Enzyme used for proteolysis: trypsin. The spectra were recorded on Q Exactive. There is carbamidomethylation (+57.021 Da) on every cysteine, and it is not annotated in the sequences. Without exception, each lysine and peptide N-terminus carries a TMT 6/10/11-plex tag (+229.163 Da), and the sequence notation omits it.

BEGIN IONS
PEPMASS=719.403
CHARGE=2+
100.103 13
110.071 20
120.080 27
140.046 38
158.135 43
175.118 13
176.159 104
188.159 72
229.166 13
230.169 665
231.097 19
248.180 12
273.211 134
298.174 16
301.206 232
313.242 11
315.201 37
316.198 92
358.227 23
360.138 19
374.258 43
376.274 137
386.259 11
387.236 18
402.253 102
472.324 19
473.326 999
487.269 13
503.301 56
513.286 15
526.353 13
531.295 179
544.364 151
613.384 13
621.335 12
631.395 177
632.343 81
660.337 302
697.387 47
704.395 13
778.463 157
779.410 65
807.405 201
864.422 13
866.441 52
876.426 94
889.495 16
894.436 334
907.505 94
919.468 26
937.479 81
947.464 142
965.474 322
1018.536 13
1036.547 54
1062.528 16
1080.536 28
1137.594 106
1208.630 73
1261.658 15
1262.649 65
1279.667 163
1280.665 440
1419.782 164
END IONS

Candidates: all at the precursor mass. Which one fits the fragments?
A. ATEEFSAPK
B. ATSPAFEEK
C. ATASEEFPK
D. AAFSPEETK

Candidate A, ATEEFSAPK.

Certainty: high, 99%
Assignments: [(473.33, "y2"), (230.17, "intact tag"), (894.44, "b6"), (965.47, "b7"), (660.34, "b4"), (301.21, "b1"), (807.41, "b5"), (531.30, "b3"), (631.40, "y4"), (778.46, "y5"), (544.36, "y3"), (947.46, "b7-H2O"), (376.27, "y1"), (273.21, "a1"), (1137.59, "y8"), (402.25, "b2"), (907.51, "y6"), (876.43, "b6-H2O"), (316.20, "y4^2+"), (937.48, "a7"), (632.34, "a4"), (779.41, "a5"), (503.30, "a3"), (1036.55, "y7"), (866.44, "a6"), (374.26, "a2"), (120.08, "imm(F)"), (231.10, "int. TE"), (360.14, "int. TEE"), (1062.53, "b8"), (889.50, "y6-H2O"), (513.29, "b3-H2O"), (1018.54, "y7-H2O"), (613.38, "y4-H2O"), (526.35, "y3-H2O")]